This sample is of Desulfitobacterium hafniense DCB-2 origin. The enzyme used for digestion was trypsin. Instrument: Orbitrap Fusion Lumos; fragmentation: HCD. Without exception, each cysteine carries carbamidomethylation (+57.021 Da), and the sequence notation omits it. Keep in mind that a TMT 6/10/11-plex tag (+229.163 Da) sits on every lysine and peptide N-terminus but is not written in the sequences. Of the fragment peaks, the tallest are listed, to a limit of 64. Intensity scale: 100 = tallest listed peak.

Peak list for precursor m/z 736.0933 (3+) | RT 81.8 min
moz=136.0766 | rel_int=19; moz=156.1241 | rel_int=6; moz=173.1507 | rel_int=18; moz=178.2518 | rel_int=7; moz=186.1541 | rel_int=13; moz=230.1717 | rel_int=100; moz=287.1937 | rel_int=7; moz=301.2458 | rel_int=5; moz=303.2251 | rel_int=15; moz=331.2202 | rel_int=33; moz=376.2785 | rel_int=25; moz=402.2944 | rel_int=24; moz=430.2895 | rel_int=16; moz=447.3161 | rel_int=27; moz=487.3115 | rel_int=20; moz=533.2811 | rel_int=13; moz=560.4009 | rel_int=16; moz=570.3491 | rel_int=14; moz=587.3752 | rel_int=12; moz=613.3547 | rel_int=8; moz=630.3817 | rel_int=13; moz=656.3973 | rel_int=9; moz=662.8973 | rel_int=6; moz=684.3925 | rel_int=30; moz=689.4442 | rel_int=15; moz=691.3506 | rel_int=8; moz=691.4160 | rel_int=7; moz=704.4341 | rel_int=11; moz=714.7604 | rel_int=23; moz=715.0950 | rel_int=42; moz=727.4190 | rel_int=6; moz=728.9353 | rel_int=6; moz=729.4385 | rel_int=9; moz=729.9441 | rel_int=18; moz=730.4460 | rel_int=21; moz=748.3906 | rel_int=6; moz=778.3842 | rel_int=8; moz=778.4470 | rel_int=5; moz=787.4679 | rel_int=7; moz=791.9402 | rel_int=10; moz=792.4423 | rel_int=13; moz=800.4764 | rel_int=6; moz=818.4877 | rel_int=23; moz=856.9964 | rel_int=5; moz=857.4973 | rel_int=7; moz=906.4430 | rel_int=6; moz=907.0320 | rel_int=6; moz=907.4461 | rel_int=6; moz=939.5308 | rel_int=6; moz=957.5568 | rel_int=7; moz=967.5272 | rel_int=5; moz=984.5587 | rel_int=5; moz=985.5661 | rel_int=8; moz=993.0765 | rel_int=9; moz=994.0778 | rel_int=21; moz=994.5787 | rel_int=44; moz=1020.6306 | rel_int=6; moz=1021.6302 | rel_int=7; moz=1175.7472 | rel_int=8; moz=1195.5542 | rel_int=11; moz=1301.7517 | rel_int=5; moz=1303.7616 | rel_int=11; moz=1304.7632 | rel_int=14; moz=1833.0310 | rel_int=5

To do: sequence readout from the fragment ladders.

With a charge of 3+, the precursor at m/z 736.0933 amounts to 2205.258 Da as a neutral molecule.

y-ion series, C-terminus onward, starting at 19.018 (water plus a proton):
y1 376.2785: +357.2607 = K(+229.16)
y2 447.3161: +71.0376 = A
y3 560.4009: +113.0848 = L/I
y4 689.4442: +129.0433 = E
y5 818.4877: +129.0435 = E
y6 1175.7472: +357.2595 = K(+229.16)
From the last y ion to the whole peptide (MH+): 1030.52 = an open gap

The b series is read from the N-terminus and starts from a proton (1.007):
b1 331.2202: +330.2129 = T with the terminal +229.16
b2 430.2895: +99.0693 = V
b3 487.3115: +57.0220 = G
b5 748.3906: +261.0791 = tentatively C(+57.02) + T, or M(+15.99) + N, order unknown

Across the two ladders, b 748.3906 to the complement of y 1175.7472: 283.13 = tentatively P + W, order unknown

Partial sequence: TVG[261.0791][283.13]KEELAK. Any L could be I.

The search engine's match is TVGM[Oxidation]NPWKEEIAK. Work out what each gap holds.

Gap 261.0791 -> M[Oxidation]N (261.078)
Gap 283.13 -> PW (283.132)
Total: 2205.244 Da calculated, 2205.258 Da from the precursor.

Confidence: very strong
Assigned peaks: y1 = 376.2785; y2 = 447.3161; y3 = 560.4009; y4 = 689.4442; y5 = 818.4877; y6 = 1175.7472; y8++ = 729.9441; b1 = 331.2202; b2 = 430.2895; b3 = 487.3115; b5 = 748.3906; y5-H2O = 800.4764; y9-NH3++ = 778.4470; b4-CH4SO = 570.3491; b5-CH4SO = 684.3925; b7-CH4SO = 967.5272; a1 = 303.2251; a2 = 402.2944; prec-CH4SO+++ = 714.7604; internal KEEI = 729.4385; cleaved tag = 230.1717; prec-CH4SO+++ iso1 = 715.0950; y8++ iso1 = 730.4460